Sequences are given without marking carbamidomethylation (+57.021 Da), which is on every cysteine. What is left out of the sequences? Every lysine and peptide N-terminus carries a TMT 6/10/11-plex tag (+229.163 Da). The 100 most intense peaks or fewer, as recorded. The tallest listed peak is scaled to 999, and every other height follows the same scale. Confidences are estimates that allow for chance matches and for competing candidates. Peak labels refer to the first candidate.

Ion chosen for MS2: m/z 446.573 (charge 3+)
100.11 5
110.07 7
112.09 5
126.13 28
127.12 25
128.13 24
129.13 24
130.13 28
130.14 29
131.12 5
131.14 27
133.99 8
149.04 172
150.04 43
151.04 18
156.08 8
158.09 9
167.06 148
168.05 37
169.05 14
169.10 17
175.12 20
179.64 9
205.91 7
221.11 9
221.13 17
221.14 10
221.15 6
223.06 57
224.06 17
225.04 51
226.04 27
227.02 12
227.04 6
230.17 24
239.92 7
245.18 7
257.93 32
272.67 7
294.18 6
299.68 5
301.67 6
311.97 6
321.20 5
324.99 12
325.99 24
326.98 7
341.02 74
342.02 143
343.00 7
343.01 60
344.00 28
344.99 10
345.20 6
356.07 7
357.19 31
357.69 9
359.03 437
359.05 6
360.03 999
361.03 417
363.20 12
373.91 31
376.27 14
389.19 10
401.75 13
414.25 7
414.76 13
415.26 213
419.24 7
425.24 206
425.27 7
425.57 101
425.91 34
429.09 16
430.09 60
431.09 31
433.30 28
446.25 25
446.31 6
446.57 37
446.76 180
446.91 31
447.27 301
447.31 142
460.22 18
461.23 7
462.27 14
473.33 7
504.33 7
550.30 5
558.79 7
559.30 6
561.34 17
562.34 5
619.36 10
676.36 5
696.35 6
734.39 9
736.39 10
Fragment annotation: y(1) at 175.12 | y(3) at 363.20 | y(4) at 462.27 | y(5) at 561.34 | y(6) at 676.36 | b(4)++ at 389.19 | y(1)-NH3 at 158.09 | precursor-CH4SO+++ at 425.24 | precursor+++ at 446.57 | Imm-R-NH3 at 112.09 | intact tag at 230.17 | tag reporter at 126.13 | tag reporter at 127.12 | tag reporter at 128.13 | tag reporter at 129.13 | tag reporter at 130.13 | tag reporter at 130.14 | tag reporter at 131.14 | precursor-CH4SO+++ 13C at 425.57 | precursor-CH4SO+++ 13C2 at 425.91 | precursor+++ 13C at 446.91 | y(5) 13C at 562.34
Candidate: RM[Oxidation]EDVVTSR
Est. probability: 90%
PTMs: oxidation on M2 | Calculated monoisotopic mass: 1336.6972 Da | Cleavages seen: 5 of 8 | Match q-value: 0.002 | Measured neutral mass: 1336.697 Da

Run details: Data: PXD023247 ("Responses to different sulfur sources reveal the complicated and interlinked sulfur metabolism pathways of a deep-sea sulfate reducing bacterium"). The analysed material came from Oceanidesulfovibrio marinus. Experimental condition: run type: fraction series; strain: CS1; material: cells. Proteolysis: trypsin. The peptide ions were fragmented by HCD; the mass spectrometer was Q Exactive Plus.